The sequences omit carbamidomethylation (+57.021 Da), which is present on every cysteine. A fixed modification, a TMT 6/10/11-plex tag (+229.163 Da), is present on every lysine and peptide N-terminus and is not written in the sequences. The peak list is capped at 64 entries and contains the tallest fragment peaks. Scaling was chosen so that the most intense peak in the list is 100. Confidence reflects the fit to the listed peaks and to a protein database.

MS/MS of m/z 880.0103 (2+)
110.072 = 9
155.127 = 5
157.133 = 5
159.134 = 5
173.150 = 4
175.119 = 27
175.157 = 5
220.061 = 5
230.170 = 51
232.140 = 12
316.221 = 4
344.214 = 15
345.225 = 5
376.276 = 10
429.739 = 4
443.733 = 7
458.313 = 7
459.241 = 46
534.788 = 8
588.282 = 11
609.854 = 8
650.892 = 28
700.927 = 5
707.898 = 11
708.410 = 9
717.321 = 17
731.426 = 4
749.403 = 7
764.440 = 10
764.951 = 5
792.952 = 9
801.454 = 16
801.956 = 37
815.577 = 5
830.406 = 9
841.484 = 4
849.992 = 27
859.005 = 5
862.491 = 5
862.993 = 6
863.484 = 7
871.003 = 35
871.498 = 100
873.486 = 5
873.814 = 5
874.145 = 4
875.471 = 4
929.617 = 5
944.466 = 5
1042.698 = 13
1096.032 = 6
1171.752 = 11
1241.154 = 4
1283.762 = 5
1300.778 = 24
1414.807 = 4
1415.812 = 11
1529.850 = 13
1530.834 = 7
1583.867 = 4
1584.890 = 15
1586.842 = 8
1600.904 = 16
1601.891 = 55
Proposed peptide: NDEELNKLLGR 0.99
Modified residues: only the fixed ones
Elemental formula: C70[13C]8H133N19[15N]2O24
Share of listed intensity explained: 60%
Bond coverage: 10 of 10
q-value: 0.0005
Precursor neutral mass: 1758.006 Da
Fragment ions: 175.12 (y1) | 230.17 (cleaved tag) | 232.14 (y2) | 316.22 (a1) | 344.21 (b1) | 345.23 (y3) | 458.31 (y4) | 459.24 (b2) | 588.28 (b3) | 650.89 (y9^2) | 707.90 (b8^2) | 708.41 (y10^2) | 717.32 (b4) | 764.44 (b9^2) | 792.95 (b10^2) | 815.58 (y5) | 830.41 (b5) | 871.00 (prec-H2O^2) | 871.50 (prec-NH3^2) | 929.62 (y6) | 944.47 (b6) | 1042.70 (y7) | 1171.75 (y8) | 1283.76 (y9-NH3) | 1300.78 (y9) | 1414.81 (b8) | 1415.81 (y10) | 1584.89 (b10)

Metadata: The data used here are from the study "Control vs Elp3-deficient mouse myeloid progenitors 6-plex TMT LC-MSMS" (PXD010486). The biological source of the sample is Mus musculus. Enzymatic digestion was performed using trypsin. Recorded on Q Exactive.